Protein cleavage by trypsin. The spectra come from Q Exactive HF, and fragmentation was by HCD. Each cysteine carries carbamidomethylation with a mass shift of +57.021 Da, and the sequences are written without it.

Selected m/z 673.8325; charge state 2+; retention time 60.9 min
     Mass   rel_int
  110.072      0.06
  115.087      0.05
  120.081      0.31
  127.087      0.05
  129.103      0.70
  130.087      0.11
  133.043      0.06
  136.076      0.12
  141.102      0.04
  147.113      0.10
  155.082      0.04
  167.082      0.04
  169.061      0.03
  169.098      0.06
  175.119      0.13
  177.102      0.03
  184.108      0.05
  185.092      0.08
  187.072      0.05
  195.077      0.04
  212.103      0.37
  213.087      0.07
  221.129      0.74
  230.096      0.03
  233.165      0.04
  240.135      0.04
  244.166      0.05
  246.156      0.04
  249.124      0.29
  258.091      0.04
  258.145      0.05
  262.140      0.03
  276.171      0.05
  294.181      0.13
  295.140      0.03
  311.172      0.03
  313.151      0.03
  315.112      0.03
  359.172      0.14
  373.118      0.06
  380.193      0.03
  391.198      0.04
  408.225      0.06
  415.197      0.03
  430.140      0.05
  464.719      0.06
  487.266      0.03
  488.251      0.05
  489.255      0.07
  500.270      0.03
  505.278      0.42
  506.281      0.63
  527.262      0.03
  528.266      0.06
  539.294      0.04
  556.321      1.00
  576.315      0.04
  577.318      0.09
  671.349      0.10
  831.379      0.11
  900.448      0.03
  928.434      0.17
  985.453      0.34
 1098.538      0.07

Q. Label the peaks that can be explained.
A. 175.119 is y1, 246.156 is y2, 556.321 is y5, 671.349 is y6, 831.379 is y7, 928.434 is y8, 464.719 is y8++, 985.453 is y9, 1098.538 is y10, 249.124 is b2, 539.294 is y5-NH3, 221.129 is a2, 127.087 is int(GP-CO), 155.082 is int(GP), 184.108 is int(PN-CO), 185.092 is int(DP-CO), 212.103 is int(PN), 213.087 is int(DP), 230.096 is int(PC-CO), 258.091 is int(PC), 311.172 is int(PNV), 315.112 is int(GPC), 373.118 is int(PCD), 430.140 is int(GPCD), 120.081 is imm F, 133.043 is imm C(cam)

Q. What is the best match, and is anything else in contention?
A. TFLGPCDPNVAR
Assignment confidence: high, 99%

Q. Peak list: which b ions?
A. b2.

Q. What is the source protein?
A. Thioredoxin domain-containing protein 6 (Nme9, A0A1L1SUL6), residues 247 to 258.

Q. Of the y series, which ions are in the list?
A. y1, y2, y5, y6, y7, y8, y9 and y10.